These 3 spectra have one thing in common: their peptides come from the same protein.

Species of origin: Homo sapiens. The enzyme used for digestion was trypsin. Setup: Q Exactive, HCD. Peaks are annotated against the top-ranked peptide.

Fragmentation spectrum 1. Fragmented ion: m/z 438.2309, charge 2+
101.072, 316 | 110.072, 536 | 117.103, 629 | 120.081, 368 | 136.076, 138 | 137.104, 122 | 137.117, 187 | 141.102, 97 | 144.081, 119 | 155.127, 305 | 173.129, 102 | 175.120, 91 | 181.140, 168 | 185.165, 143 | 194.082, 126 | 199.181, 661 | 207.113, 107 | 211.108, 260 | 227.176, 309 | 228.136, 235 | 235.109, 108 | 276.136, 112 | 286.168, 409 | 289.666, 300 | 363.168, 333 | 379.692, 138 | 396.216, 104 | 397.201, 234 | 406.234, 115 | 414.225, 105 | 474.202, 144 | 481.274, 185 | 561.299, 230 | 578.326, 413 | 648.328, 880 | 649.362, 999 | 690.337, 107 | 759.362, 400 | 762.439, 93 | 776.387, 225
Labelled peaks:
155.127,y1+ +K[Label:13C(6)15N(2)]
286.168,y2+ +M
414.225,y3+ +Q
561.299,y4+ +F
648.328,y5+ +S
776.387,y6+ +Q
228.136,b2+ +VQ
137.117,y1-H2O+
396.216,y3-H2O+
397.201,y3-NH3+
759.362,y6-NH3+
379.692,y6-H2O++
211.108,b2-NH3+
363.168,internal QSF
101.072,imm(Q)
120.081,imm(F)
Candidate peptides:
1. VQSFQMK[Label:13C(6)15N(2)] [near certain]

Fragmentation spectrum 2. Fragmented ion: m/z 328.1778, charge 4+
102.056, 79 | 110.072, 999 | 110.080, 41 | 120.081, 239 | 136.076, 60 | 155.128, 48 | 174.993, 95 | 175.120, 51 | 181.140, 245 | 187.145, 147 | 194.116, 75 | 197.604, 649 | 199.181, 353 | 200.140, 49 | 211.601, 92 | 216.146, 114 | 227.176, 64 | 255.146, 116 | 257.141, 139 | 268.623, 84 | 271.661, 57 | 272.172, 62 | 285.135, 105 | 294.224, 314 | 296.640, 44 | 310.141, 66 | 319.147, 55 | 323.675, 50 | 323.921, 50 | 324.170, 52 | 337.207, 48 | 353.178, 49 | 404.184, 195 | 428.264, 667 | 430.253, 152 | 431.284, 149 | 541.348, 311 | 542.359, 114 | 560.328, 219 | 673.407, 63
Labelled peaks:
181.140,y1+ +R[Label:13C(6)]
294.224,y2+ +L
431.284,y3+ +H
216.146,y3++
560.328,y4+ +E
673.407,y5+ +L
337.207,y5++
285.135,b2+ +HF
211.601,b3++ +H
268.623,b4++ +N
319.147,b5++ +T
271.661,y4-H2O++
404.184,b3-H2O+
310.141,b5-H2O++
257.141,a2+
323.675,precursor-H2O++++
323.921,precursor-NH3++++
102.056,imm(E)
110.072,imm(H)
120.081,imm(F)
324.170,precursor-NH3++++ isotope
Candidate peptides:
1. HFHNTLEHLR[Label:13C(6)] [near certain]

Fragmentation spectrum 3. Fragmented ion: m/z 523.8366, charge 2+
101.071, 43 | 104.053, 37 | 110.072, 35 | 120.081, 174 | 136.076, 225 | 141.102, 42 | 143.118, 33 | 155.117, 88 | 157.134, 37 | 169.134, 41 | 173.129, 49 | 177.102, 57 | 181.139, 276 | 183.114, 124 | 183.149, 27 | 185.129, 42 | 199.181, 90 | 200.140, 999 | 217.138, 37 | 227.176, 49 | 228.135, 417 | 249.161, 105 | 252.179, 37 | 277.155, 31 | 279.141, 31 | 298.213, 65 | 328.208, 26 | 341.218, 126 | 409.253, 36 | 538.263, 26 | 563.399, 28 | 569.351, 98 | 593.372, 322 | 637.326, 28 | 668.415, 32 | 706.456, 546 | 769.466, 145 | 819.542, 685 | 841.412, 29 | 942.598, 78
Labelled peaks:
181.139,y1+ +R[Label:13C(6)]
409.253,y3+ +ID
593.372,y5+ +AL
706.456,y6+ +I
819.542,y7+ +I
228.135,b2+ +NI
341.218,b3+ +I
279.141,y2-NH3+
200.140,a2+
157.134,internal IA-CO
185.129,internal IA
199.181,internal II-CO
227.176,internal II
298.213,internal IIA
Candidate peptides:
1. NIIIALIDR[Label:13C(6)] [near certain]

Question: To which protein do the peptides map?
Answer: Vacuolar protein sorting-associated protein 35 (VPS35, Q96QK1).

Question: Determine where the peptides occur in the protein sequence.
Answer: VQSFQMK (25-31), NIIIALIDR (297-305), HFHNTLEHLR (769-778).

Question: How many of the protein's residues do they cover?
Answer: 26 of 796 residues (3%).